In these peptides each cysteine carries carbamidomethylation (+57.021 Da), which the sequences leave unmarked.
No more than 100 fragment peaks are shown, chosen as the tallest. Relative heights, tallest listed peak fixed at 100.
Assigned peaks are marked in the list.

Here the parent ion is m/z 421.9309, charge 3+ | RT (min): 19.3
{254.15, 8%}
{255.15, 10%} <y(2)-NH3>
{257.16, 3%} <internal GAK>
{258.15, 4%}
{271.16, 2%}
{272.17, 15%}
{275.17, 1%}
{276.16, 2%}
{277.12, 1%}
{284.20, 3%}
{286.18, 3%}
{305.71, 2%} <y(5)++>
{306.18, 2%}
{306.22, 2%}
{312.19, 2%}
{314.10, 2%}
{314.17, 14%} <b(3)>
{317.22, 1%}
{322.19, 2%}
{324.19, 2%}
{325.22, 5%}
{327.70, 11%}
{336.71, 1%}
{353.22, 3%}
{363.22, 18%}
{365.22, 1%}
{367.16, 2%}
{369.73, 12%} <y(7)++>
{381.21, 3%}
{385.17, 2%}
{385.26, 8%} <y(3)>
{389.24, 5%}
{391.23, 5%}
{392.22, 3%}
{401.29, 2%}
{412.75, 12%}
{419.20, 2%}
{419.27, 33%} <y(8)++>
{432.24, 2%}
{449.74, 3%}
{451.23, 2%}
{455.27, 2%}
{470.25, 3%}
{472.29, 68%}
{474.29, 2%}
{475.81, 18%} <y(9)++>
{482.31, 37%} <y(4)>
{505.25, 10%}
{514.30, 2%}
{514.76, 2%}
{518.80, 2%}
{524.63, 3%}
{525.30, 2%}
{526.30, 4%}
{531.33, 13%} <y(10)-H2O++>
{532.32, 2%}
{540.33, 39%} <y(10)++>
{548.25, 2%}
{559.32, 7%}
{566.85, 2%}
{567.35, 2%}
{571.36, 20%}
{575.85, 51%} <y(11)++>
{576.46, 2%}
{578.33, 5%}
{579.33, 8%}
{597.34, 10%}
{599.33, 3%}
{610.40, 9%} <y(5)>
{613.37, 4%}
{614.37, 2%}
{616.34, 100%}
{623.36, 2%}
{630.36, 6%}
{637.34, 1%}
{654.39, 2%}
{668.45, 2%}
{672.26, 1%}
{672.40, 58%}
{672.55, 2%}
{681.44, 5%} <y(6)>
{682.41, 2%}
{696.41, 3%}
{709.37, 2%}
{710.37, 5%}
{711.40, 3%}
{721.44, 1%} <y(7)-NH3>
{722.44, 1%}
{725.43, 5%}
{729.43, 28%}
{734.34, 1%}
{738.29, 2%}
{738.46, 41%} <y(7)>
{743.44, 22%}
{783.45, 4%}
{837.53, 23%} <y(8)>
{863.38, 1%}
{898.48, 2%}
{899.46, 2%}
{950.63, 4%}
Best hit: LAEIVGAKPLPR (firm)
Chemical formula: C58H102N16O15; Calculated monoisotopic mass: 1262.7711 Da; Precursor error: -0.1 ppm; Bonds covered: 9 of 11; Protein match: DNA topoisomerase domain protein (MXAN_1532, Q1DC39); Observed mass: 1262.771 Da; Specificity: one end was not made by the enzyme

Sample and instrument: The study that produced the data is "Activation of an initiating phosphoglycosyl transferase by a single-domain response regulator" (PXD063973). This one is from Myxococcus xanthus DK 1622. Sample conditions: strain: DK1622 background; material: cells. Digestion of the proteins employed trypsin. The fragmentation method was HCD, and the measurements were made on Orbitrap Exploris 480.